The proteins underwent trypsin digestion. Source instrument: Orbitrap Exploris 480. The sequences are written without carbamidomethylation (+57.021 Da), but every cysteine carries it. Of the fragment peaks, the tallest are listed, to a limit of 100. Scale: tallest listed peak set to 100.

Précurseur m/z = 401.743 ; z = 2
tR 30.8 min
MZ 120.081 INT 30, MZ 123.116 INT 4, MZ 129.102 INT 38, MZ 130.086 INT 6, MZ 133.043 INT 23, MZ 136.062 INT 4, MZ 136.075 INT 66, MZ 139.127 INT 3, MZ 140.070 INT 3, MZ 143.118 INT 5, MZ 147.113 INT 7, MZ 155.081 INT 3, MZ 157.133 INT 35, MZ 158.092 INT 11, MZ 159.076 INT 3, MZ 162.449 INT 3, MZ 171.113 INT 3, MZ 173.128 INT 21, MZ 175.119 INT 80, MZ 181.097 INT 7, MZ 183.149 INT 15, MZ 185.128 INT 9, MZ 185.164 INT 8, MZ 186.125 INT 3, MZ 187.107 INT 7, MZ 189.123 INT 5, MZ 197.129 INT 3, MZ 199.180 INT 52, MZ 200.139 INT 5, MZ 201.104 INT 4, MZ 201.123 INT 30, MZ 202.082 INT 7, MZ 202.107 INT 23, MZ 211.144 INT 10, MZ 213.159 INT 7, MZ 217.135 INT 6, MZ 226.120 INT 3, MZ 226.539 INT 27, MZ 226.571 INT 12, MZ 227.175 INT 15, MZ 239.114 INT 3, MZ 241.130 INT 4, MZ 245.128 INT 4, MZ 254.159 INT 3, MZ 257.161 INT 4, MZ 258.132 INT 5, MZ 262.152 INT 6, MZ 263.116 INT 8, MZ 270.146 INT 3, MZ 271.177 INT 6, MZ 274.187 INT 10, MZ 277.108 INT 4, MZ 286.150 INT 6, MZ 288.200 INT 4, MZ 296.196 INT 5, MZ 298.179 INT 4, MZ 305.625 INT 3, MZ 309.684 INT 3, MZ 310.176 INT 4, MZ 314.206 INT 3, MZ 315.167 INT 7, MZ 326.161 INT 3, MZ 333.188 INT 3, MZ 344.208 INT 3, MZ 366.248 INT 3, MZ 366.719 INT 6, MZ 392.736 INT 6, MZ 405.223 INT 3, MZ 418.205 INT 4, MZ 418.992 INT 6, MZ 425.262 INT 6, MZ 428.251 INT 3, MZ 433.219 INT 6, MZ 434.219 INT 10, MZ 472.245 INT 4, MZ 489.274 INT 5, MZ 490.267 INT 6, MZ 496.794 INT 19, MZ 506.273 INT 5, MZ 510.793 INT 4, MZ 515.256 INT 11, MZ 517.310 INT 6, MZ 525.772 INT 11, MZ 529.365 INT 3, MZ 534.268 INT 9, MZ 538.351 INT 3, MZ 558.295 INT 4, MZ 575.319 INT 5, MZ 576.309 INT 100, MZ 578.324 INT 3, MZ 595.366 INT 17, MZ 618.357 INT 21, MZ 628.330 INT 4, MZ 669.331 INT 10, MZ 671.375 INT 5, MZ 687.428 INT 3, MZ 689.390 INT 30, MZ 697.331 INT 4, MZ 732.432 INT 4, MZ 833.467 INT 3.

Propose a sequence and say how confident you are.
LLSNLSR - secure, 98%

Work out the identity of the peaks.
y(1)-NH3 158.092, y(1) 175.119, a(2) 199.180, b(2) 227.175, y(2)-NH3 245.128, y(2) 262.152, b(3)-H2O 296.196, b(3) 314.206, internal LSN 315.167, p-H2O²⁺ 392.736, b(4) 428.251, y(4)-NH3 472.245, y(4) 489.274, y(5)-H2O 558.295, y(5) 576.309, y(6)-H2O 671.375, y(6) 689.390

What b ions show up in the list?
b2, b3 and b4.

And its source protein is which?
ABC-type dipeptide/oligopeptide/nickel transport system, permease component (Ferpe_0408, H9UAK5), residues 43 to 49.